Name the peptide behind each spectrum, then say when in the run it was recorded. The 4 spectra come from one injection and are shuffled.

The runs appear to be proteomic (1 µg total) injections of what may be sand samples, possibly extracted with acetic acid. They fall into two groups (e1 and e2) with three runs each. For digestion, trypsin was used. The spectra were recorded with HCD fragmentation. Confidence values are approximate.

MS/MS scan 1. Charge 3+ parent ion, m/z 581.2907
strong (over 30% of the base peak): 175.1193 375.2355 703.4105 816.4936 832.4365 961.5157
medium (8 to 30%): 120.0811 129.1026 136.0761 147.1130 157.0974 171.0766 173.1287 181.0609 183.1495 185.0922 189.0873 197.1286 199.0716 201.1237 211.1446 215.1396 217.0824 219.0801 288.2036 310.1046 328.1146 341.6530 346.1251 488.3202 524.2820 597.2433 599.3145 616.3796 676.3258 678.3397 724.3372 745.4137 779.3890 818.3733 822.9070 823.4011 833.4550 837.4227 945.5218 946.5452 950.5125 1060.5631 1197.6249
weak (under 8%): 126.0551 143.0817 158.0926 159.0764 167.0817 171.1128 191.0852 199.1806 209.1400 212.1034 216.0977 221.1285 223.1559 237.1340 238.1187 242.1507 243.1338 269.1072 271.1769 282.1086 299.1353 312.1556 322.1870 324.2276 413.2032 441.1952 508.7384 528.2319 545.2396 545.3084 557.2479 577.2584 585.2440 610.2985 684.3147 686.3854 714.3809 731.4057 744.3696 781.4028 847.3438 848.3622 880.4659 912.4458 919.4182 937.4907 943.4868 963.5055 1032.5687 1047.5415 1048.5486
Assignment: PSASAMHVESSIQELR - 0.99
Identified fragments:
175.1193,y1
288.2036,y2
545.3084,y4
1060.5631,y9
1197.6249,y10
599.3145,y10²⁺
779.3890,y14²⁺
822.9070,y15²⁺
185.0922,b2
545.2396,b6
341.6530,b7²⁺
158.0926,y1-NH3
271.1769,y2-NH3
943.4868,y8-H2O
167.0817,b2-H2O
238.1187,b3-H2O
157.0974,a2
Recorded at 37.2 min

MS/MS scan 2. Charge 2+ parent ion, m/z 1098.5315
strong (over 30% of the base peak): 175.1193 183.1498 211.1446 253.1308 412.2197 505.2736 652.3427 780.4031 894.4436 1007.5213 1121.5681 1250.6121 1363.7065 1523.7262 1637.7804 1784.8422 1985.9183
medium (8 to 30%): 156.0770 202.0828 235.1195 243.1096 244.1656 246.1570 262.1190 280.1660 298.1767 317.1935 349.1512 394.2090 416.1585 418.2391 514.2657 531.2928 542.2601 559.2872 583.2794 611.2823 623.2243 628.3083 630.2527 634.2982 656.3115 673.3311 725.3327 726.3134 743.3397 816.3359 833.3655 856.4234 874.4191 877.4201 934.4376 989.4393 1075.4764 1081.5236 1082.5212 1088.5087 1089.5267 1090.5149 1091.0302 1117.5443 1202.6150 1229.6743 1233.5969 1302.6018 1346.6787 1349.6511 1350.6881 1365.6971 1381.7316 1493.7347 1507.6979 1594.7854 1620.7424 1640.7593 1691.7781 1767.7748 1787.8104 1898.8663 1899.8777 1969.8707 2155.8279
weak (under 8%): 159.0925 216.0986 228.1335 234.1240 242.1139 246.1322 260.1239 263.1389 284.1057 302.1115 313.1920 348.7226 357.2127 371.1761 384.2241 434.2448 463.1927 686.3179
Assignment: PISNFNC(+57.02)LENINQFSTAAR - 0.99
Identified fragments:
175.1193,y1
246.1570,y2
317.1935,y3
418.2391,y4
505.2736,y5
652.3427,y6
780.4031,y7
894.4436,y8
1007.5213,y9
1121.5681,y10
1250.6121,y11
1363.7065,y12
1523.7262,y13
1637.7804,y14
1784.8422,y15
1898.8663,y16
1985.9183,y17
211.1446,b2
298.1767,b3
412.2197,b4
559.2872,b5
673.3311,b6
833.3655,b7
1075.4764,b9
1302.6018,b11
1691.7781,b14
877.4201,y8-NH3
1233.5969,y11-NH3
1346.6787,y12-NH3
1620.7424,y14-NH3
280.1660,b3-H2O
394.2090,b4-H2O
542.2601,b5-NH3
656.3115,b6-NH3
816.3359,b7-NH3
183.1498,a2
384.2241,a4
531.2928,a5
1089.5267,parent-H2O²⁺
202.0828,int(SN)
228.1335,int(NI)
234.1240,int(NF-CO)
242.1139,int(STA-H2O)
243.1096,int(NQ)
260.1239,int(STA)
262.1190,int(NF)
349.1512,int(SNF)
463.1927,int(SNFN)
1899.8777,y16 iso1
Recorded at 58.8 min

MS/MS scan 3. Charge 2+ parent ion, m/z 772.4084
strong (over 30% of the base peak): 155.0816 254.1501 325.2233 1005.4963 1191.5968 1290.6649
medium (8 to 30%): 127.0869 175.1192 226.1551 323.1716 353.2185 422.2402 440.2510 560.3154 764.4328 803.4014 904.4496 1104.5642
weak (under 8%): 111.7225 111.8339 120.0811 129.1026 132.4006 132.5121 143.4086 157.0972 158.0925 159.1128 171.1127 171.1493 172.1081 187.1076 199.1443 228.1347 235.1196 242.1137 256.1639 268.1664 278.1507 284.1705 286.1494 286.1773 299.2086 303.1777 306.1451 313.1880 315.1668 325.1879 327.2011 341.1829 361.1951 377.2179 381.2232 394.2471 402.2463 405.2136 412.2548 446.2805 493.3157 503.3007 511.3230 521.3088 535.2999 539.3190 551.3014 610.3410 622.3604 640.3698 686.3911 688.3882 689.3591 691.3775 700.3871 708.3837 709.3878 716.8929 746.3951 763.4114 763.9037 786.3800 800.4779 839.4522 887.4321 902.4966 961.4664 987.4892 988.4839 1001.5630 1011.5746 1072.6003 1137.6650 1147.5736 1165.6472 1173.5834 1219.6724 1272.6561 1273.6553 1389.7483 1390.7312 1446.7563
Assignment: PGVVSVTTNEGTVQR - 0.99
Identified fragments:
175.1192,y1
303.1777,y2
402.2463,y3
560.3154,y5
689.3591,y6
803.4014,y7
904.4496,y8
1005.4963,y9
1104.5642,y10
1191.5968,y11
1290.6649,y12
1446.7563,y14
155.0816,b2
254.1501,b3
353.2185,b4
440.2510,b5
539.3190,b6
640.3698,b7
158.0925,y1-NH3
286.1494,y2-NH3
786.3800,y7-NH3
987.4892,y9-H2O
1173.5834,y11-H2O
1272.6561,y12-H2O
422.2402,b5-H2O
521.3088,b6-H2O
622.3604,b7-H2O
127.0869,a2
226.1551,a3
325.2233,a4
412.2548,a5
511.3230,a6
129.1026,int(GV-CO)
157.0972,int(GV)
159.1128,int(VS-CO)
171.1493,int(VV-CO)
187.1076,int(VS)
199.1443,int(VV)
228.1347,int(VQ)
256.1639,int(GVV)
268.1664,int(VVS-H2O)
286.1773,int(VVS)
1273.6553,y12-H2O iso1
Recorded at 25.8 min

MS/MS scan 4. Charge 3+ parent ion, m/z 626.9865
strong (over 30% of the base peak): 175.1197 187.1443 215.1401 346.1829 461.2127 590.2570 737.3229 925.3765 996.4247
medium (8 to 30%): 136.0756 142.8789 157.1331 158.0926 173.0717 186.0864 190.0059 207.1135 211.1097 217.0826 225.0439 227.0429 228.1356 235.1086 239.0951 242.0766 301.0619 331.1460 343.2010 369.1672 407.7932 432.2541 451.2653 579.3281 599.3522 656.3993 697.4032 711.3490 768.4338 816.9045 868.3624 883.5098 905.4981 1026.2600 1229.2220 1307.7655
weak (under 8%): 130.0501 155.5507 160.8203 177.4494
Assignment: TLVSALANLAGMFEN(+0.98)GNR - 0.98
Identified fragments:
175.1197,y1
346.1829,y3
461.2127,y4
590.2570,y5
737.3229,y6
369.1672,y6²⁺
868.3624,y7
925.3765,y8
996.4247,y9
215.1401,b2
656.3993,b7
158.0926,y1-NH3
187.1443,a2
186.0864,int(AN)
228.1356,int(NL)
343.2010,int(SALA)
Recorded at 95.1 min